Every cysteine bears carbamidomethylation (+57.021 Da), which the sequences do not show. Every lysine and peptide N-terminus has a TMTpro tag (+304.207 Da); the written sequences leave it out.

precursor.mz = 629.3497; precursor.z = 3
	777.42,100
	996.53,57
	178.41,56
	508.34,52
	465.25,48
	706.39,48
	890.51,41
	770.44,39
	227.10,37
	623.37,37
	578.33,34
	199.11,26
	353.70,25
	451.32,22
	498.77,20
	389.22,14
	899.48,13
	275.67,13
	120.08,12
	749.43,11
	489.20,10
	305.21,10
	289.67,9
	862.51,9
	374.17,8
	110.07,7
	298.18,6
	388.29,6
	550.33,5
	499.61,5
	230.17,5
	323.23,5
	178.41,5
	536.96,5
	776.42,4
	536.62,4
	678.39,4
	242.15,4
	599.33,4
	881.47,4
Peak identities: 451.32 [y1 +K]; 508.34 [y2 +G]; 623.37 [y3 +D]; 770.44 [y4 +F]; 899.48 [y5 +E]; 996.53 [y6 +P]; 498.77 [y6²⁺]; 465.25 [b1 +C]; 578.33 [b2 +I]; 706.39 [b3 +Q]; 777.42 [b4 +A]; 890.51 [b5 +L]; 881.47 [y5-H2O]; 550.33 [a2]; 678.39 [a3]; 749.43 [a4]; 862.51 [a5]; 199.11 [PE-CO internal]; 227.10 [PE internal]; 242.15 [IQ internal]; 374.17 [PEF internal]; 489.20 [PEFD internal]; 120.08 [immonium F]; 305.21 [intact tag]
Ranking:
  CIQALPEFDGK [high]
Modified residues: only the fixed ones
Elemental formula: C72[13C]14H138N16[15N]4O24S
Calculated mass: 1885.0265 Da
Mass error: +0.4 ppm
Matched intensity: 79%
Backbone bonds with an ion: 10 of 10
Termini: one end was not made by the enzyme
Order not shown by the fragments: none

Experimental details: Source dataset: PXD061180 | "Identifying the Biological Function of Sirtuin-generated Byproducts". Sample source (organism): Homo sapiens. Recorded for this sample: strain: HCT116; material: cell lysate; extract: soluble fraction after 48-58 °C heat gradient; multiplexed treatments: water control, O-acetyl-ADP-ribose, ADP-ribose, nicotinamide, NAD, AMP (1 mM each). Proteins were proteolysed with trypsin. Instrument: Orbitrap Fusion Lumos, HCD.